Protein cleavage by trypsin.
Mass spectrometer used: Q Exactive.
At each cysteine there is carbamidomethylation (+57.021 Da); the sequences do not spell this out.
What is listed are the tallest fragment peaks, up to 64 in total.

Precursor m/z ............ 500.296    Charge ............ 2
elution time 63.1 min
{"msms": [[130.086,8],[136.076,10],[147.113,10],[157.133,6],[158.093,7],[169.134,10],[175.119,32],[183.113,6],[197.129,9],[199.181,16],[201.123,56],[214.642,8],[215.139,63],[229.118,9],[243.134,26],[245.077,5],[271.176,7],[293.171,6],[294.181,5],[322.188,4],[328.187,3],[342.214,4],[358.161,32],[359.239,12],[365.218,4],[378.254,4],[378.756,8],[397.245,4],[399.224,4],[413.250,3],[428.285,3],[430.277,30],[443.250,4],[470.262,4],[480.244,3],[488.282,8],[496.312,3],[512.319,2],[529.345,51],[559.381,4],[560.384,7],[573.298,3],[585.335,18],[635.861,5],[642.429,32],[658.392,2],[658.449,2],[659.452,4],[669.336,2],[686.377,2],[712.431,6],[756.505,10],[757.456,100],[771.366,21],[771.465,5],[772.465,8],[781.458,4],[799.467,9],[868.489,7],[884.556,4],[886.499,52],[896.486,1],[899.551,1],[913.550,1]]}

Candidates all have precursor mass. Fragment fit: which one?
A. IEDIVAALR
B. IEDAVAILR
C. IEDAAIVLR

Choose A, IEDIVAALR. Matched b and y ion counts: 9 for A, 6 for B and 6 for C.

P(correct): 0.99
Peak assignments:
175.12 y1+
359.24 y3+
430.28 y4+
529.35 y5+
642.43 y6+
757.46 y7+
886.50 y8+
243.13 b2+
358.16 b3+
158.09 y1-NH3+
271.18 y2-NH3+
342.21 y3-NH3+
413.25 y4-NH3+
512.32 y5-NH3+
868.49 y8-H2O+
215.14 a2+
201.12 internal-DI-CO
229.12 internal-DI
245.08 internal-ED
328.19 internal-DIV
399.22 internal-DIVA